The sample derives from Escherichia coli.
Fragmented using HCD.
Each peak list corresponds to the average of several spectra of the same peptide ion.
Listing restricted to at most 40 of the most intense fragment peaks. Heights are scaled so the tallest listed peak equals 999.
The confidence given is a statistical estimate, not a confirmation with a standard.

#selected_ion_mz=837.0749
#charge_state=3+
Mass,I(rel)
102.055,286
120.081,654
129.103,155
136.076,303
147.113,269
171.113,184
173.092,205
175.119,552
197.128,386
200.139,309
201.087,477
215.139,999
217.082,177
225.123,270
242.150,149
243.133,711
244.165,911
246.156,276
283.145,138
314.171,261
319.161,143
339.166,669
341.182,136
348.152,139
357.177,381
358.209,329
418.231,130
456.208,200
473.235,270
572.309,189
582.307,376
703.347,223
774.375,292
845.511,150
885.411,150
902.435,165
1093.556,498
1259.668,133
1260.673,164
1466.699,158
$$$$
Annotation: 215.139 a2, 244.165 y2, 243.133 b2, 339.166 b3-H2O, 201.087 int EA, 357.177 b3, 358.209 y3, 774.375 y7, 102.055 a1, 225.123 b2-H2O, 473.235 y4, 147.113 y1, 314.171 int EAL, 703.347 y6, 173.092 int EA-CO, 456.208 y4-NH3, 572.309 y5, 217.082 int SE, 902.435 y8, 129.103 y1-H2O, 885.411 y8-NH3, 242.150 int IQ, 341.182 y3-NH3
Putative peptide: ELNLADSSLSEEALIQAMVDNPK and a sodium ion in place of a proton (+21.982 Da), position not fixed by the fragments (0.90)
Protein's organism: Escherichia coli